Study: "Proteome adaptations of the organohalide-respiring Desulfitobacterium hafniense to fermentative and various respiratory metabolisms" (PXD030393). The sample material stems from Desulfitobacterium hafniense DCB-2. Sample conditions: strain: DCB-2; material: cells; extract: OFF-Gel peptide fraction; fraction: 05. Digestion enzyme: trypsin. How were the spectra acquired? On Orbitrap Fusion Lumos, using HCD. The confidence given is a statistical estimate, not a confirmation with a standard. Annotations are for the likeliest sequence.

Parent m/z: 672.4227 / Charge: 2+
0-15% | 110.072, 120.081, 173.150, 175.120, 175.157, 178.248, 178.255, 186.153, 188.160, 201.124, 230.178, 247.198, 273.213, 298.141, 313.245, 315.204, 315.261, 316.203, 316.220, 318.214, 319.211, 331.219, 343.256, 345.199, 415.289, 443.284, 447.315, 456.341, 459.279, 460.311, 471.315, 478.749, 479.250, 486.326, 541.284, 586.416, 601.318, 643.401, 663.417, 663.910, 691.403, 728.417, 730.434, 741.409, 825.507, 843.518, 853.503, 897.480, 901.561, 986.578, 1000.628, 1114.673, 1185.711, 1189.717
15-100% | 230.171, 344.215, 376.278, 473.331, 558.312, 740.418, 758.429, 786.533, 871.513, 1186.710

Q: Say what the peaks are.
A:
201.124: internal-LS
230.171: intact tag
316.220: a1
344.215: b1
376.278: y1
415.289: a2
443.284: b2
473.331: y2
541.284: b3-NH3
558.312: b3
586.416: y3
663.417: p-H2O^2
663.910: p-NH3^2
730.434: a5
740.418: b5-H2O
741.409: b5-NH3
758.429: b5
786.533: y5
843.518: a6
853.503: b6-H2O
871.513: b6
901.561: y6
1000.628: y7

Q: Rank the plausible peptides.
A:
  (tmt)-NVDLSLPK(tmt) (confidence 0.99)